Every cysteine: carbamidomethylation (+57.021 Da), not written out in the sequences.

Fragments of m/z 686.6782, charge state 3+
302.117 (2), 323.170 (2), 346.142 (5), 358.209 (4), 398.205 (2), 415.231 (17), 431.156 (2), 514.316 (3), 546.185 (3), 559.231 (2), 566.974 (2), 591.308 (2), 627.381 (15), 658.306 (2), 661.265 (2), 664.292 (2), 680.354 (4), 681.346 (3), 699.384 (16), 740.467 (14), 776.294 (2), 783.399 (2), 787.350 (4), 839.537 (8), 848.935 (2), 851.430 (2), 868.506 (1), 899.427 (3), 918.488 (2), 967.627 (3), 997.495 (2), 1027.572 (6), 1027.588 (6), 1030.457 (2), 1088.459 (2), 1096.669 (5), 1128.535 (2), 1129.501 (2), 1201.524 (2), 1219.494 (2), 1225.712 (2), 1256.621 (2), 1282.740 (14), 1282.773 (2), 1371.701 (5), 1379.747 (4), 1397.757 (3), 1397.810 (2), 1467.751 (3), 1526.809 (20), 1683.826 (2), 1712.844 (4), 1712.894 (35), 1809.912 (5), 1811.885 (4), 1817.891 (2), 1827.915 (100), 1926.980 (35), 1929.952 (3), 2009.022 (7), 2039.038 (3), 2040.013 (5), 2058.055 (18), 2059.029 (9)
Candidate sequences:
1) MVDWQ(+0.98)DGEEKVIIVGPNK [0.98]
Chemical formula: C91H144N22O30S
Monoisotopic mass: 2057.0139 Da
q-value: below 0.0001
Residues whose order the peaks leave open: I13-V14, N17-K18
Peak identities: 358.209 (y3) | 415.231 (y4) | 627.381 (y6) | 740.467 (y7) | 839.537 (y8) | 967.627 (y9) | 1096.669 (y10) | 1225.712 (y11) | 1282.740 (y12) | 1397.757 (y13) | 699.384 (y13++) | 1526.809 (y14) | 1712.894 (y15) | 1827.915 (y16) | 1926.980 (y17) | 346.142 (b3) | 661.265 (b5) | 776.294 (b6) | 1219.494 (b10) | 899.427 (b16++) | 398.205 (y4-NH3) | 1379.747 (y13-H2O) | 1809.912 (y16-H2O) | 431.156 (int. DWQ(+0.98)) | 546.185 (int. DWQ(+0.98)D)

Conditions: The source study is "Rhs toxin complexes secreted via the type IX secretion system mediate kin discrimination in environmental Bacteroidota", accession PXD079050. Organism: Chryseobacterium nematophagum. Recorded for this sample: material: culture supernatant (secreted proteins); genotype: wild type; time: overnight culture; extract: TCA precipitation. Digestion of the proteins employed trypsin. Recorded on timsTOF HT.